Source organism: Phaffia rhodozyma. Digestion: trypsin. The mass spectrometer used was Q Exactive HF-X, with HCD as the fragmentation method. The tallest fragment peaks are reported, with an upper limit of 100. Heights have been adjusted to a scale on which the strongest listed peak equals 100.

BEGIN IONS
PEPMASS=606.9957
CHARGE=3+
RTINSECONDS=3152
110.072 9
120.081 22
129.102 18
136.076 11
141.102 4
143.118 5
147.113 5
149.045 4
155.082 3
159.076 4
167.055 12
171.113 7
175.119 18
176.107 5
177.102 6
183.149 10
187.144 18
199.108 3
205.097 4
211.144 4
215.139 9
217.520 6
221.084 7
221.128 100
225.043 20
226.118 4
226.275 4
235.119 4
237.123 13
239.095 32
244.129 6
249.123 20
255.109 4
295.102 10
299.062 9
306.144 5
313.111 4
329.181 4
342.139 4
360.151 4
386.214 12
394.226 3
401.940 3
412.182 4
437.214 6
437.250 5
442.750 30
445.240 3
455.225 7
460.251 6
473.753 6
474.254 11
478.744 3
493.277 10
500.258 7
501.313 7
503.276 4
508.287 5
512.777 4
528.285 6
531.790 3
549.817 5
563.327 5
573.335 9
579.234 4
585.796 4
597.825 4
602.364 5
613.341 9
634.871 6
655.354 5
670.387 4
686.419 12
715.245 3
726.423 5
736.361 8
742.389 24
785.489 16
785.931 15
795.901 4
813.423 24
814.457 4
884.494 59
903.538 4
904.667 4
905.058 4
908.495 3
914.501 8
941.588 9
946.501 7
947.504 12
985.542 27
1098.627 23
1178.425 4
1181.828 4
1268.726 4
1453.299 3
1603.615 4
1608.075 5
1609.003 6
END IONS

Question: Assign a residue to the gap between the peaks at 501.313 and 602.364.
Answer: The spacing of 101.051 matches threonine (T), whose residue mass is 101.048.

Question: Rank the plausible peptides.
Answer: {"TFGSSAGIITPGQTPTKR": "99%"}

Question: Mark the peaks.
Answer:
120.081  imm. F
175.119  y1
221.128  a2
249.123  b2
306.144  b3
329.181  int(SAGI)
394.226  y7++
442.750  y8++
493.277  y9++
501.313  y4
549.817  y10++
602.364  y5
634.871  y12++
670.387  y13++
785.931  y16++
884.494  y8
985.542  y9
1098.627  y10
1268.726  y12

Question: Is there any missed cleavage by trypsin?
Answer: Missed cleavage count: 1; located after K17.

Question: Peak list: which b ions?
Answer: b2 and b3.

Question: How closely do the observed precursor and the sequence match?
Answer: Calculated m/z: 606.9951; error: +0.9 ppm.

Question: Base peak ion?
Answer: The peak at m/z 221.128 comes from a2, that is, the first 2 residues (TF), charge 1+, minus CO.